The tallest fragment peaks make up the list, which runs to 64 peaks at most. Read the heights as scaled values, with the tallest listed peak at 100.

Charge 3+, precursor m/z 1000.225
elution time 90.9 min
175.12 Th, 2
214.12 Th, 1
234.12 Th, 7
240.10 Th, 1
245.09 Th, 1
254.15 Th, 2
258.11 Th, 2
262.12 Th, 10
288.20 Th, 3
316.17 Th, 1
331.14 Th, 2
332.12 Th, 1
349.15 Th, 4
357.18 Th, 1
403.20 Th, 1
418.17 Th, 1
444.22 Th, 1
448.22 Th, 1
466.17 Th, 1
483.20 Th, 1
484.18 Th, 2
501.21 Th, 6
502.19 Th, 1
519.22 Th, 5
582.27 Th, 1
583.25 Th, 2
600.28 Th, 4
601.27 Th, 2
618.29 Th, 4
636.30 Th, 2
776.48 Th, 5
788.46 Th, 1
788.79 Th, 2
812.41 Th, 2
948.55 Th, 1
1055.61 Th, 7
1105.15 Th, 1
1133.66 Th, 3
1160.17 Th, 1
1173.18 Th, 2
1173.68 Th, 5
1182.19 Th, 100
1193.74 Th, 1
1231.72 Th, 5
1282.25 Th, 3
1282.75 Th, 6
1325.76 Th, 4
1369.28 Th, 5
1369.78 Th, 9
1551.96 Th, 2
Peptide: NFSSTVPGVITTQDELVLLALINRELR, probability 0.90
Modified residues: none
Explained intensity: 85%
Protein's organism: Drosophila melanogaster
Measured neutral mass: 2997.653 Da
Stretches of unproven order: N1-F2, I10-T11, T12-D14, E15-E25
Interpreted peaks:
175.12 Th, 2 y1+
214.12 Th, 1 none
234.12 Th, 7 a2+
240.10 Th, 1 none
245.09 Th, 1 b2-NH3+
254.15 Th, 2 int(VPG)
258.11 Th, 2 none
262.12 Th, 10 b2+
288.20 Th, 3 y2+
316.17 Th, 1 none
331.14 Th, 2 b3-H2O+
332.12 Th, 1 b3-NH3+
349.15 Th, 4 b3+
357.18 Th, 1 none
403.20 Th, 1 none
418.17 Th, 1 b4-H2O+
444.22 Th, 1 none
448.22 Th, 1 none
466.17 Th, 1 none
483.20 Th, 1 none
484.18 Th, 2 none
501.21 Th, 6 none
502.19 Th, 1 none
519.22 Th, 5 b5-H2O+
582.27 Th, 1 none
583.25 Th, 2 none
600.28 Th, 4 none
601.27 Th, 2 none
618.29 Th, 4 b6-H2O+
636.30 Th, 2 b6+
776.48 Th, 5 y13++
788.46 Th, 1 none
788.79 Th, 2 none
812.41 Th, 2 none
948.55 Th, 1 y16++
1055.61 Th, 7 y18++
1105.15 Th, 1 y19++
1133.66 Th, 3 y20++
1160.17 Th, 1 none
1173.18 Th, 2 y21-H2O++
1173.68 Th, 5 y21-NH3++
1182.19 Th, 100 y21++
1193.74 Th, 1 y10-NH3+
1231.72 Th, 5 y22++
1282.25 Th, 3 y23++
1282.75 Th, 6 y23++ M+1
1325.76 Th, 4 y24++
1369.28 Th, 5 y25++
1369.78 Th, 9 y25++ M+1
1551.96 Th, 2 y13+

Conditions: Sample species: Drosophila melanogaster. Sample details: material: ovary; genotype: transgenic Zucchini-TurboID; treatment: bait: Zucchini-TurboID; extract: streptavidin-enriched biotinylated peptides. Digested with trypsin. The measurements used Orbitrap Eclipse as the mass spectrometer and HCD for fragmentation.